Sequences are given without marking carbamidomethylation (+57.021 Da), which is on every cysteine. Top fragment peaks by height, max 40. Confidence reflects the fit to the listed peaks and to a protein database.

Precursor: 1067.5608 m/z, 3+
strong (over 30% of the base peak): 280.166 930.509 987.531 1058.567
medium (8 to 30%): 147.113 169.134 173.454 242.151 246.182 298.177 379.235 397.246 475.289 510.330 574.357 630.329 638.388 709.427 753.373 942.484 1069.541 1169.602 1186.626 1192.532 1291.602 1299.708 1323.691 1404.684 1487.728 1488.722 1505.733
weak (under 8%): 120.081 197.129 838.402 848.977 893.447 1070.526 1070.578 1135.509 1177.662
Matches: {"VGMTQIFNEDGVLTPVTVLQAGPCVVTQVK": "99%"}
Modifications: only the fixed ones
Theoretical neutral mass: 3199.6621 Da
Bond coverage: 15 of 29
Precursor neutral mass: 3199.661 Da
Order taken from the database: V1-I6, F7-D10, P15-V18, P23-V25, T27-Q28
Matched peaks:
987.531,y9
280.166,int(TPV-H2O)
1058.567,y10
930.509,y8
1186.626,y11
1505.733,b14
475.289,y4
1299.708,y12
298.177,int(TPV)
1291.602,b12
1169.602,y11-NH3
1404.684,b13
638.388,int(PVTVLQ)
574.357,y5
1488.722,b14-H2O isotope
169.134,int(PV-CO)
246.182,y2
1487.728,b14-H2O
630.329,b6
147.113,y1
242.151,int(QI)
397.246,int(PVTV)
1192.532,b11
510.330,int(PVTVL)
197.129,int(PV)
120.081,imm F
1135.509,b10

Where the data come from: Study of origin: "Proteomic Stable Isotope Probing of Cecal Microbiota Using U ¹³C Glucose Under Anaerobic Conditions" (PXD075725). Conditions of this sample: organism: mouse cecal microbiota; treatment: 100% U-13C glucose labelling; medium: deoxygenated M9 medium with 0.3 g/L sodium thioglycolate; setting: anaerobic incubation. Protease for the digest: trypsin. Spectra from Orbitrap Fusion Lumos, fragmentation method HCD.